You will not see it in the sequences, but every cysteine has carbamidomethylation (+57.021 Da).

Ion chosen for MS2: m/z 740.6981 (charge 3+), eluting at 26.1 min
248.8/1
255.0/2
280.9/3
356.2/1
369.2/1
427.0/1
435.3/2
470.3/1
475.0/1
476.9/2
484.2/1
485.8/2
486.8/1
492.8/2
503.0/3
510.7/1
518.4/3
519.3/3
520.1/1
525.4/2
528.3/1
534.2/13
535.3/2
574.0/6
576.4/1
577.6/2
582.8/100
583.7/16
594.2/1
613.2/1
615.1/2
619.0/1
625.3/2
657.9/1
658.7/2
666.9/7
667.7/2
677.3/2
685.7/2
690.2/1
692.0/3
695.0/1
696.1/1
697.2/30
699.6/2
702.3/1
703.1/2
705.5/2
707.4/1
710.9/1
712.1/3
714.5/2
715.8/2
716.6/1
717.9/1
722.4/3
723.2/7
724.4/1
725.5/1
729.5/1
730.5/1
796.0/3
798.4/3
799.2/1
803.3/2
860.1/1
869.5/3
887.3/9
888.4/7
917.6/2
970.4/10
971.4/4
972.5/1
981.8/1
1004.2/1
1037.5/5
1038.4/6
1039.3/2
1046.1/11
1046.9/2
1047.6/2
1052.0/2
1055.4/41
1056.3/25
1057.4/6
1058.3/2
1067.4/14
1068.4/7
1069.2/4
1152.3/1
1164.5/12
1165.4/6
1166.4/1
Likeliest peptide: KEENEVSAPAPPPEEPNKEK selected as M+1
Conf.: strong
Competing matches: none in contention
Chemical formula: C95H151N25O36
Calculated monoisotopic mass: 2218.0754 Da
Intensity explained: 59%
Backbone bonds with an ion: 7 of 19
Order taken from the database: E2-A8, P13-E15, P16-K20
Labelled peaks:
- b9++, 492.8
- y9++, 534.2
- y10++, 582.8
- y5, 615.1
- y12++, 666.9
- b6-NH3, 712.1
- b8, 887.3
- y8, 970.4
- y8 iso1, 971.4
- b10-NH3, 1038.4
- b10-NH3 iso1, 1039.3
- y19++, 1046.1
- b10, 1055.4
- b10 iso1, 1056.3
- y9, 1067.4
- y9 iso1, 1068.4
- y10, 1164.5
- y10 iso1, 1165.4

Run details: The enzyme used for digestion was trypsin. The fragments were produced by CID. MS2 resolution: low (0.5 m/z tolerance).